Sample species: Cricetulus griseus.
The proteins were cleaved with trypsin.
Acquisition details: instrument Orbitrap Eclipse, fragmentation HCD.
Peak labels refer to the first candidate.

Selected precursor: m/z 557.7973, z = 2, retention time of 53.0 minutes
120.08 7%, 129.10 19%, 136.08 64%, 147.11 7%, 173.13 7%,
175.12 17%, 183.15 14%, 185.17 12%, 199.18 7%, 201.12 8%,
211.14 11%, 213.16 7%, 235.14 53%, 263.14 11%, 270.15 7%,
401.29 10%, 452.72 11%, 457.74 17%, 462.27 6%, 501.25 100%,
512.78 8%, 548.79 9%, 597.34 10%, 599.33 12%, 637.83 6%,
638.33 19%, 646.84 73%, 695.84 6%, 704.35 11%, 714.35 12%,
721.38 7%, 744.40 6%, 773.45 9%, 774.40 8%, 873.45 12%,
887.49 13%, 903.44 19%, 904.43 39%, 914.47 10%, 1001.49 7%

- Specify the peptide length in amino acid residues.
  It contains 10 residues.

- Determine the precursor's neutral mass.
  Mass (neutral) 1113.580 Da, computed as (m/z − 1.00728) × 2.

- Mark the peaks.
  175.12: y1 | 462.27: y4 | 599.33: y5 | 714.35: y6 | 914.47: y8 | 457.74: y8^2+ | 1001.49: y9 | 501.25: y9^2+ | 201.12: b2 | 270.15: b3-H2O | 173.13: a2 | 548.79: precursor-H2O^2+

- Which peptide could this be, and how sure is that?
  LSSLDHSSIR
How sure: 99%
Runners-up: none